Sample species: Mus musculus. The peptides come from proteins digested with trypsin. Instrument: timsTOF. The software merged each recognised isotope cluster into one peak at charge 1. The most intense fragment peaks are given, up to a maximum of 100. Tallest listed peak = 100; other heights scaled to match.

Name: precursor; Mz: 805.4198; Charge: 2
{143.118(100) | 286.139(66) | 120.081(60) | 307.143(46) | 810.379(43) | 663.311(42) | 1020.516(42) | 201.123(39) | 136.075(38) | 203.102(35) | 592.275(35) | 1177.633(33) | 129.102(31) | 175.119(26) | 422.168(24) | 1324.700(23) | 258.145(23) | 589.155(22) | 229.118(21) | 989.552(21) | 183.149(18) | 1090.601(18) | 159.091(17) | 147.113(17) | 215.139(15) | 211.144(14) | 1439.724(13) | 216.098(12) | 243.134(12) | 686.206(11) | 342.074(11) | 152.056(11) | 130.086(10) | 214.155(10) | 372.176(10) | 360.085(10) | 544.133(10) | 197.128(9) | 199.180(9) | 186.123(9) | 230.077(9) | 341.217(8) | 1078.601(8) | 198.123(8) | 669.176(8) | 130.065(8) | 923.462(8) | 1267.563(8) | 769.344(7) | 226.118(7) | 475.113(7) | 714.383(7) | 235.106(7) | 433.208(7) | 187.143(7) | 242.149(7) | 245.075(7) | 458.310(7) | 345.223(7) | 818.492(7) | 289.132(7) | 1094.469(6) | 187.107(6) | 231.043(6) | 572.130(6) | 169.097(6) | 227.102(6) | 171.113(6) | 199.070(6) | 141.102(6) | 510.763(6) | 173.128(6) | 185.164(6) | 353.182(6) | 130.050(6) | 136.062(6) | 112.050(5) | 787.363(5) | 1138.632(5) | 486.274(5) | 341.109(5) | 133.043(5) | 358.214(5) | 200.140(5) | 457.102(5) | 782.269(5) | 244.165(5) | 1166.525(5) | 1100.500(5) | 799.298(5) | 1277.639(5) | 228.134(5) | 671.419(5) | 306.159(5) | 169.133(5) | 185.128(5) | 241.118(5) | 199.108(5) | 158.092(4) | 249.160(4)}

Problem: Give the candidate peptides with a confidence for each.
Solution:
  [Carbamidomethyl]-LDFSTGNFNVLAVR (prob. 0.85)

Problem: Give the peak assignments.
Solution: y1 +R = 175.119; y3 +AV = 345.223; y4 +L = 458.310; y6 +NV = 671.419; y7 +F = 818.492; y9 +GN = 989.552; y10 +T = 1090.601; y11 +S = 1177.633; y12 +F = 1324.700; y13 +D = 1439.724; b1 +[Carbamidomethyl]-L = 171.113; b2 +D = 286.139; b3 +F = 433.208; y1-NH3 = 158.092; a1 = 143.118; a2 = 258.145; immonium F = 120.081

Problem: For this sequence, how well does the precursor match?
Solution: m/z calculated: 805.4203. Resulting error: -0.6 ppm.

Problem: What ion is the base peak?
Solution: That peak, m/z 143.118, is a1: the first residue (L), charge 1+, minus CO.

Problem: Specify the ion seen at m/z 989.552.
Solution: The peak at m/z 989.552 comes from y9, that is, the last 9 residues (GNFNVLAVR), charge 1+.